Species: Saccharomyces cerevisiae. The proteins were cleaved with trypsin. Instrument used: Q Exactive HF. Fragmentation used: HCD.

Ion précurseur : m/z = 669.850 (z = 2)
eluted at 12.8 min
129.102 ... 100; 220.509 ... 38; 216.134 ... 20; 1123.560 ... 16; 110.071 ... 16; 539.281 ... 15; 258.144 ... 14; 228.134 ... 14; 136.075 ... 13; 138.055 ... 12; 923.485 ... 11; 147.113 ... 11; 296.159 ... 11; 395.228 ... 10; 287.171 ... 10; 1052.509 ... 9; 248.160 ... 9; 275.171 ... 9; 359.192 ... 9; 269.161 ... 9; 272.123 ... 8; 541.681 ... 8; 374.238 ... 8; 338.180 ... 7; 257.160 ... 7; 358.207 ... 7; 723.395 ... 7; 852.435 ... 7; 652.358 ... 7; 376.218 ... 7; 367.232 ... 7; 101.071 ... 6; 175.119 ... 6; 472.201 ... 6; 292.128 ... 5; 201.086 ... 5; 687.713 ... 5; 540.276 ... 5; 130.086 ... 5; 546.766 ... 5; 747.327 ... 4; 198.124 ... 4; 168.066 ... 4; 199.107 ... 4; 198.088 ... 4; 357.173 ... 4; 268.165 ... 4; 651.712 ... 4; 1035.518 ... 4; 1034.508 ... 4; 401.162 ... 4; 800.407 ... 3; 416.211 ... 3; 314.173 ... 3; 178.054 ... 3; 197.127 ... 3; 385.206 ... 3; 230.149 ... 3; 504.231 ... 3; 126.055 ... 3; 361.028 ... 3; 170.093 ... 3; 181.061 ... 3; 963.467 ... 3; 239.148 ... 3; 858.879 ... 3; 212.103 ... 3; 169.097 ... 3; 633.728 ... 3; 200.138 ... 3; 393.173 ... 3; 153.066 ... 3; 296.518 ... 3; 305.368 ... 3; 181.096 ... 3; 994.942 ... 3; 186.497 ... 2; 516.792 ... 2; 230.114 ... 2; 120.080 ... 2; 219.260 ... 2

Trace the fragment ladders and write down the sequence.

Converting the precursor at m/z 669.850 (2+) to neutral mass gives 1337.685 Da.

The y-ion series, read from the C-terminus, with a start of 19.018 (water plus a proton):
y1 147.113: +128.095 = K
y2 248.160: +101.047 = T
y3 376.218: +128.058 = Q
y4 539.281: +163.063 = Y
y5 652.358: +113.077 = L/I
y6 723.395: +71.037 = A
y7 852.435: +129.040 = E
y8 923.485: +71.050 = A
y9 1052.509: +129.024 = E
y10 1123.560: +71.051 = A
Delta mass, final y ion to intact peptide (MH+): 215.13 = a mass that would fit K + S

b series | from N-terminus | start H+ (1.007):
b2 216.134: +215.127 = a mass that would fit K + S
b3 287.171: +71.037 = A
b4 416.211: +129.040 = E
b? 800.407: +384.196 = residues not identified by this step
b? 963.467: +163.060 = Y
From the last b ion up to MH+ less water: 357.22 = residues not identified by this step

From these steps alone: (215.127 Da)AEAEALYQTK. L = Leu or Ile.

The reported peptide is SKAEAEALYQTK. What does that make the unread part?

215.127 = SK (calculated 215.127)
Whole peptide: calculated 1337.683 Da, measured 1337.685.

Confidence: 0.99
Peak identities:
y1 147.11
y2 248.16
y3 376.22
y4 539.28
y5 652.36
y6 723.40
y7 852.44
y8 923.49
y9 1052.51
y10 1123.56
b2 216.13
b3 287.17
b4 416.21
b8 800.41
b9 963.47
y1-H2O 129.10
y1-NH3 130.09
y2-H2O 230.15
y3-H2O 358.21
y3-NH3 359.19
y9-H2O 1034.51
y9-NH3 1035.52
b2-H2O 198.12
b2-NH3 199.11
b3-H2O 269.16
internal AEA 272.12
internal AEAL 385.21
internal YQT 393.17
internal AEAE 401.16
imm(Q) 101.07
imm(Y) 136.08